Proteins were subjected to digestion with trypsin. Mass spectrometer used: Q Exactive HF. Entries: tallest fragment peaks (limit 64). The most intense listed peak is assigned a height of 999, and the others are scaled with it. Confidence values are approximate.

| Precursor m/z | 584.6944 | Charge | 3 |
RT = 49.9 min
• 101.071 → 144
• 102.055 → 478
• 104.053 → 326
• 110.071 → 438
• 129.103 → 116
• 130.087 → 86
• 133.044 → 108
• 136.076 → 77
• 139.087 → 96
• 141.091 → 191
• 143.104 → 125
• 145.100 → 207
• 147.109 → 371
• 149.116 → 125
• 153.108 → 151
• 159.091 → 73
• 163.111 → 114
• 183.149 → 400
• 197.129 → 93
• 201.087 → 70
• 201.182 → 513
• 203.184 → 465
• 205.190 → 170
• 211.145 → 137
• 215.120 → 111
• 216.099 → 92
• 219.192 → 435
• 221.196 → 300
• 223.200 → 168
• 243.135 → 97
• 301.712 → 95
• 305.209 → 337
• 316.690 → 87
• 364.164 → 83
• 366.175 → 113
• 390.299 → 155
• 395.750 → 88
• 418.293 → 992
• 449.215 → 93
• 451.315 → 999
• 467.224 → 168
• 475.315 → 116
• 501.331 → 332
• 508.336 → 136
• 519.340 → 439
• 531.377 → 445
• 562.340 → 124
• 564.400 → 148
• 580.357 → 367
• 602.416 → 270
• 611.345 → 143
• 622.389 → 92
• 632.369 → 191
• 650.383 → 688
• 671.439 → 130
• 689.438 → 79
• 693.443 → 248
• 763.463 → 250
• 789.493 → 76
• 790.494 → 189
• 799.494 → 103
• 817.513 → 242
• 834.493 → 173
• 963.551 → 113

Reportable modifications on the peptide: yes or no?
Yes, as follows: an iTRAQ 8-plex tag on the N-terminus and an iTRAQ 8-plex tag on K10.

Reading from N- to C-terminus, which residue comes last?
Lysine, K.

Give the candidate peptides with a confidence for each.
[+304.2054]-LLASQLEEIK[+304.2054] (high)

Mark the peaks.
451.315 y1; 564.400 y2; 693.443 y3; 611.345 y8 2+; 418.293 b1; 531.377 b2; 602.416 b3; 689.438 b4; 817.513 b5; 671.439 b4-H2O; 799.494 b5-H2O; 390.299 a1; 101.071 Q immonium; 102.055 E immonium; 305.209 intact tag

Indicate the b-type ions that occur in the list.
b1, b2, b3, b4 and b5.

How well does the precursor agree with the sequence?
theoretical_mz=584.6957; error=-2.3 ppm.

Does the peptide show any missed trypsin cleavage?
Zero missed sites.